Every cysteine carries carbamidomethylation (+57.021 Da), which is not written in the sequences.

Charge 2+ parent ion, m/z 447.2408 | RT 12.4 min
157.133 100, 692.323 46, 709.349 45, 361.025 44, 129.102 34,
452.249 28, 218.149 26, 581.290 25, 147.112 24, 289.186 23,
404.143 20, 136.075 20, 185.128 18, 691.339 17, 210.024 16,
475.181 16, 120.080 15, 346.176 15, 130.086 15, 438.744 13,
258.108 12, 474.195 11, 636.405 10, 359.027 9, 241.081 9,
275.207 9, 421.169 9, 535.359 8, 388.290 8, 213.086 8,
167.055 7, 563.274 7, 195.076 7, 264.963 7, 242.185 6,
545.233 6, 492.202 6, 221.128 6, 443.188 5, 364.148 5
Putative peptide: ALQEYAAK
Assignment confidence: very strong, 99%
Theoretical neutral mass: 892.4654 Da; Mass error: +1.8 ppm; Cleavages seen: 6 of 7; Neutral mass: 892.467 Da
Annotated peaks: 147.11 y1+, 218.15 y2+, 289.19 y3+, 452.25 y4+, 581.29 y5+, 709.35 y6+, 185.13 b2+, 129.10 y1-H2O+, 130.09 y1-NH3+, 691.34 y6-H2O+, 692.32 y6-NH3+, 346.18 y6-H2O++, 157.13 a2+, 258.11 internal QE, 364.15 internal EYA, 421.17 internal QEY, 136.08 immonium Y

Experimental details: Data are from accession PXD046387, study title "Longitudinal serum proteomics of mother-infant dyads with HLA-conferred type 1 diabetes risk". Derived from Homo sapiens. Serum proteomes were profiled longitudinally in mother-infant dyads with HLA-conferred type 1 diabetes susceptibility, where infants were weaned to extensively hydrolyzed or regular infant formula. Maternal samples were taken in pregnancy, at delivery and postpartum, and infant samples from cord blood onward, to study feeding effects, dyad correlations and perinatal and age-related changes. The protease used was trypsin. Setup: Q Exactive HF, HCD.